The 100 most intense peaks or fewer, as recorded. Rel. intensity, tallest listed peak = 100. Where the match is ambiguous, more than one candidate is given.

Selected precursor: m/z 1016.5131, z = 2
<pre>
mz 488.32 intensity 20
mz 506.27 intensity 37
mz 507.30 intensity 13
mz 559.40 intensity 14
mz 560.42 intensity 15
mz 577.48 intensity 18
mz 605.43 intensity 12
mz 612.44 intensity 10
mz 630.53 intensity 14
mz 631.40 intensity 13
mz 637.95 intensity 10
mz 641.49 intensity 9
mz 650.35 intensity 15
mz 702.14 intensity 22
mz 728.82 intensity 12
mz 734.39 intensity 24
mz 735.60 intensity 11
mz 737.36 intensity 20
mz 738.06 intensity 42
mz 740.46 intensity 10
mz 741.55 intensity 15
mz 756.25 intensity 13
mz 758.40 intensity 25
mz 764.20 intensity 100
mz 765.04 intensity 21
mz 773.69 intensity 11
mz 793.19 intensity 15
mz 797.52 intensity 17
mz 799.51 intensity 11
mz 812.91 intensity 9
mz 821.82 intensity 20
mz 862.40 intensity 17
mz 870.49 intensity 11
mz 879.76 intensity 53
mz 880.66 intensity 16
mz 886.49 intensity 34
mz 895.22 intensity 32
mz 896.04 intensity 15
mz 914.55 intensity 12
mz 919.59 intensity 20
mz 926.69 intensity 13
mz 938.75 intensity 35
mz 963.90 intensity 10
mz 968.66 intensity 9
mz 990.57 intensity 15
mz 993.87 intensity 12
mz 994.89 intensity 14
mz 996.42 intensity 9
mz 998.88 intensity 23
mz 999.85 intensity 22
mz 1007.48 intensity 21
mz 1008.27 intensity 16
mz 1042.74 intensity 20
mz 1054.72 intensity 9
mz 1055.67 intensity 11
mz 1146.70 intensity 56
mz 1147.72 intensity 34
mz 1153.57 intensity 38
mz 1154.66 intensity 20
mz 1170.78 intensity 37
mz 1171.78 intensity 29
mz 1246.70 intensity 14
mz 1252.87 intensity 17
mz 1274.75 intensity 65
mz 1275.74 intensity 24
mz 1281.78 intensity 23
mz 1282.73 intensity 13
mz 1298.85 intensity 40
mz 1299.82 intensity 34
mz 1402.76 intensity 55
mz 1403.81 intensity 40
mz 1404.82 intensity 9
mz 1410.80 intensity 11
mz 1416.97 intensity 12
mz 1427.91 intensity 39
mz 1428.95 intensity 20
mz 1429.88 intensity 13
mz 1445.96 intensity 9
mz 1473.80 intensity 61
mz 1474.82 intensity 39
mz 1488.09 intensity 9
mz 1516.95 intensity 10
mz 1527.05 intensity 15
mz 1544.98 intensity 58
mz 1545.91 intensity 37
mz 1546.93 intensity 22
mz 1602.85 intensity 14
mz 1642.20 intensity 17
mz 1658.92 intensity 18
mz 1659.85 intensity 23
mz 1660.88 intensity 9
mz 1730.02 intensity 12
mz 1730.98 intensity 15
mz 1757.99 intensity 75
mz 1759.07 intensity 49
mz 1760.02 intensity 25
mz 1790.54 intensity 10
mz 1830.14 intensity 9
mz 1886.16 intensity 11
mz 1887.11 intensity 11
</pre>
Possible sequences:
1. (cam)-VSFDVEQGARGAQAANVQK | highly likely
Elemental formula: C85H138N28O30
Monoisotopic mass: 2031.0134 Da
Mass error: -0.8 ppm
Explained intensity: 64%
Bonds covered: 16 of 18
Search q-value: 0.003
Precursor neutral mass: 2031.012 Da
What each peak is: 764.20 y15++, 1757.99 b17, 1274.75 b12, 1473.80 b14, 1544.98 b15, 1146.70 b10, 1402.76 b13, 879.76 b17++, 1759.07 b17 13C, 1403.81 b13 13C, 1298.85 y13, 1427.91 y14, 1474.82 b14 13C, 506.27 b4, 1545.91 b15 13C, 1170.78 y12, 938.75 y18++, 886.49 y9, 1147.72 b10 13C, 1299.82 y13 13C, 895.22 y17++, 1171.78 y12 13C, 758.40 y7, 1275.74 b12 13C, 734.39 b6, 1281.78 y13-NH3, 1042.74 y10, 1428.95 y14 13C, 488.32 b4-H2O or y4, 919.59 b8, 1658.92 b16, 862.40 b7, 990.57 b9, 1527.05 y15, 741.55 y7-NH3, 630.53 y6, 559.40 y5, 1246.70 a12, 1282.73 y13-NH3 13C, 507.30 b4 13C, 605.43 b5, 1730.02 a17, 1887.11 b18 13C, 1886.16 b18, 1410.80 y14-NH3, 612.44 y6-H2O, 740.46 y7-H2O

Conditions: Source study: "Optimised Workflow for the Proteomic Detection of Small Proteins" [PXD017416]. Species sampled: Bacillus subtilis subsp. subtilis str. 168. The sample: strain: 168 trp+; material: cells (intracellular proteins); extract: Lys-C digest; method: LTQ Orbitrap Elite, CID. Fragmented by CID. The fragment scans are low resolution (about ±0.5 m/z).